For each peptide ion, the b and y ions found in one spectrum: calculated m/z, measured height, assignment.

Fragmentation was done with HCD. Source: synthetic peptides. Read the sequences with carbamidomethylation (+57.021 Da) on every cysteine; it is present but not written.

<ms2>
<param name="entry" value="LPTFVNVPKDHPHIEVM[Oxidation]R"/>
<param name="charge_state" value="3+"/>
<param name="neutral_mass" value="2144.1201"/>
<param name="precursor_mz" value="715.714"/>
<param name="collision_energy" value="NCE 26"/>
<productMz>175.119 211.144 312.192 449.234 459.260 517.764 624.840 663.349 687.851 737.385 771.440 794.407 800.408 843.941 897.461 917.475 967.999 1016.525 1111.615 1248.674</productMz>
<ab>18 18 12 41 12 24 12 12 100 18 12 65 18 53 24 29 53 12 12 12</ab>
<label>"y1" "b2" "b3" "y7^2" "b4" "y8^2" "b11^2" "y5" "y11^2" "y12^2" "b7" "y13^2" "y6" "y14^2" "y7" "y15^2" "y16^2" "y17^2" "b10" "b11"</label>
</ms2>

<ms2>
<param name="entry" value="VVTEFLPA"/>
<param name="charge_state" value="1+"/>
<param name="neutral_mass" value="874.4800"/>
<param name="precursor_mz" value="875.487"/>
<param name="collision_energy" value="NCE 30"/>
<productMz>187.108 199.144 300.192 429.234 447.260 576.303 689.387</productMz>
<ab>100 37 56 81 4 77 24</ab>
<label>"y2" "b2" "y3" "b4" "y4" "y5" "b6"</label>
</ms2>

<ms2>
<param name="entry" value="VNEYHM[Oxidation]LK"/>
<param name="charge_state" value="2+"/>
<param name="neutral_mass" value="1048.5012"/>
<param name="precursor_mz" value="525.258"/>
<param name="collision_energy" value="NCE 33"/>
<productMz>147.113 214.119 260.197 343.161 354.181 407.232 418.702 475.724 544.291 707.354 836.397 950.440</productMz>
<ab>87 89 11 32 15 59 18 98 95 100 84 81</ab>
<label>"y1" "b2" "y2" "b3" "y5^2" "y3" "y6^2" "y7^2" "y4" "y5" "y6" "y7"</label>
</ms2>

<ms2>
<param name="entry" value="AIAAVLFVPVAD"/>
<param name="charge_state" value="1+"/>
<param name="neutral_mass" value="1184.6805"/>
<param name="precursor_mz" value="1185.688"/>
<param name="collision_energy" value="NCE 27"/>
<productMz>185.128 256.166 304.150 327.203 401.203 426.271 500.271 539.355 647.340 686.424 785.492 882.545</productMz>
<ab>2 10 1 31 52 74 17 64 2 100 23 2</ab>
<label>"b2" "b3" "y3" "b4" "y4" "b5" "y5" "b6" "y6" "b7" "b8" "b9"</label>
</ms2>

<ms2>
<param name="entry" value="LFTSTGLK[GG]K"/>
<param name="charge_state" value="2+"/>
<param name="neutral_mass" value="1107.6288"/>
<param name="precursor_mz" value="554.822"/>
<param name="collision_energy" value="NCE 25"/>
<productMz>147.113 261.160 362.207 389.251 424.745 449.239 498.280 502.335 550.287 559.356 660.404 747.436 848.484 962.531 995.552</productMz>
<ab>5 46 12 5 13 1 14 3 1 20 17 31 100 3 10</ab>
<label>"y1" "b2" "b3" "y2" "y7^2" "b4" "y8^2" "y3" "b5" "y4" "y5" "y6" "y7" "b8" "y8"</label>
</ms2>

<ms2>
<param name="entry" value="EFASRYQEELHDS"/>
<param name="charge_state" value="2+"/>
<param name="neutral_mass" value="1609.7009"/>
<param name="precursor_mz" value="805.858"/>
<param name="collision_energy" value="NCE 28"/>
<productMz>277.118 358.136 471.220 570.751 591.289 600.262 627.293 667.802 695.823 729.305 741.336 753.336 882.410 1011.453 1140.496 1253.580 1334.597</productMz>
<ab>3 67 17 8 6 8 3 3 61 6 8 100 6 11 39 69 3</ab>
<label>"b2" "y3" "y4" "b9^2" "b5" "y5" "b10^2" "y11^2" "b11^2" "y6" "y12^2" "b12^2" "b7" "b8" "b9" "b10" "y11"</label>
</ms2>